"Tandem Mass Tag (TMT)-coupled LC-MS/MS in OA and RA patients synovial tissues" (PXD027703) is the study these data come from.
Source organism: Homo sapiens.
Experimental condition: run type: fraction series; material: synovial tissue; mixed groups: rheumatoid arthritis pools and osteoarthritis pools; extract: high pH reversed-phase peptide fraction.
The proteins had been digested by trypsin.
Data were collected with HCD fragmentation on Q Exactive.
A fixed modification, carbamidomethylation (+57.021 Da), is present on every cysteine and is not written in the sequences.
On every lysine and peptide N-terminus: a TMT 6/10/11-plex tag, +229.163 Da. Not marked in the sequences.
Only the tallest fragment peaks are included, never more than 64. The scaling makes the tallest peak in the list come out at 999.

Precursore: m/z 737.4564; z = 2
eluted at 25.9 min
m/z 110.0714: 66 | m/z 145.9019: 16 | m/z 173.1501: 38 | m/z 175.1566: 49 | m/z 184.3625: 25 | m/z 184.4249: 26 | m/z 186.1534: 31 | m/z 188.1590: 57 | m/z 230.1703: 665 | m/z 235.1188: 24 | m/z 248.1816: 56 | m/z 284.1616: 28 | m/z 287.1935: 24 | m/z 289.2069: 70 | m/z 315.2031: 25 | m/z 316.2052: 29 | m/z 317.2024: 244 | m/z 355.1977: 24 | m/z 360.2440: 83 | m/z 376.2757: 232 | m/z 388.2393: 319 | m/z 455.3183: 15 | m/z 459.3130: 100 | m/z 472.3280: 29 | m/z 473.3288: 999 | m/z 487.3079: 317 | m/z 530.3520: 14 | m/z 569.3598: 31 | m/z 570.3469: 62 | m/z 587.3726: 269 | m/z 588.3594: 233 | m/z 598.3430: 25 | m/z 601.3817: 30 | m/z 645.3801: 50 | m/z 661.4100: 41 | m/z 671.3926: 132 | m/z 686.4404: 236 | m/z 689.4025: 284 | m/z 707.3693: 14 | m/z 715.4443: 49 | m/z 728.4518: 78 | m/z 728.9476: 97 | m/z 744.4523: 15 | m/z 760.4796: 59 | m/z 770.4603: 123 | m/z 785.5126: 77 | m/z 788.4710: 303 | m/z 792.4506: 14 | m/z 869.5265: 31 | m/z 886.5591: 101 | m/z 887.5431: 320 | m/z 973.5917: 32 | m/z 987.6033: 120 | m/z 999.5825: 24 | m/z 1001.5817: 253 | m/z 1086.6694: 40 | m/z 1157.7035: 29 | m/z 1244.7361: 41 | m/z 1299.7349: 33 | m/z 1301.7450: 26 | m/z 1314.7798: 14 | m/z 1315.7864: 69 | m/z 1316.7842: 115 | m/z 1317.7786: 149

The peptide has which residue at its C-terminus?
Lysine, i.e. K.

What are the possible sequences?
SAVTTVVNPK
Assignment confidence: 0.99
Alternative assignments: -

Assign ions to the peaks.
376.28 -> y1, 473.33 -> y2, 587.37 -> y3, 686.44 -> y4, 785.51 -> y5, 886.56 -> y6, 987.60 -> y7, 1086.67 -> y8, 1157.70 -> y9, 317.20 -> b1, 388.24 -> b2, 487.31 -> b3, 588.36 -> b4, 689.40 -> b5, 788.47 -> b6, 887.54 -> b7, 1001.58 -> b8, 455.32 -> y2-H2O, 569.36 -> y3-H2O, 570.35 -> b4-H2O, 671.39 -> b5-H2O, 770.46 -> b6-H2O, 869.53 -> b7-H2O, 289.21 -> a1, 360.24 -> a2, 459.31 -> a3, 661.41 -> a5, 760.48 -> a6, 973.59 -> a8, 728.45 -> p-H2O^2, 728.95 -> p-NH3^2, 230.17 -> intact tag

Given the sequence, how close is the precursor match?
Error in ppm: +1.0 (calculated m/z 737.4557).

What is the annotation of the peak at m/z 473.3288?
The ion at m/z 473.3288 is y2, corresponding to the last 2 residues (PK), charge 1+.